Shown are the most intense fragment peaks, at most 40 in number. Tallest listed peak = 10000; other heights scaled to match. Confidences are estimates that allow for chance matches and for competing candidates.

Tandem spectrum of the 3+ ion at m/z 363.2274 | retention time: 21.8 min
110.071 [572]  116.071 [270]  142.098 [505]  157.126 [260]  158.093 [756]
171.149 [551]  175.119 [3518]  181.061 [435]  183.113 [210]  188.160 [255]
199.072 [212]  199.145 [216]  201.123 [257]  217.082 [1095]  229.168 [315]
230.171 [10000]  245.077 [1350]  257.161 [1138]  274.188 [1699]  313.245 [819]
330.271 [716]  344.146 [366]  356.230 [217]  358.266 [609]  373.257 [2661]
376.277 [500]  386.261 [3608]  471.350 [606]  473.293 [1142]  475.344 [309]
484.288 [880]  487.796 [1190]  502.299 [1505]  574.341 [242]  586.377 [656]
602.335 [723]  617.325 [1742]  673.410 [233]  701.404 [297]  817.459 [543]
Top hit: LK(+229.16)DEVVR
Confidence in the match: 99%
Molecular formula: C45[13C]4H87N12[15N]O14; Error: +0.3 ppm; From protein: Structural maintenance of chromosomes protein 1A (SMC1A, Q14683); Measured neutral mass: 1086.660 Da; Residues the ladder does not order: none
Explained peaks: {"175.119": "y1", "274.188": "y2", "373.257": "y3", "502.299": "y4", "617.325": "y5", "487.796": "y6^2+", "471.350": "b2", "586.377": "b3", "158.093": "y1-NH3", "257.161": "y2-NH3", "356.230": "y3-NH3", "484.288": "y4-H2O", "344.146": "internal DEV", "602.335": "internal K(+229.16)DE", "701.404": "internal K(+229.16)DEV", "230.171": "whole tag"}

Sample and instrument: The sample analysed here came from Homo sapiens. Digestion of the proteins employed trypsin. Mass spectrometer: Orbitrap Fusion Lumos. Fragmentation method: HCD.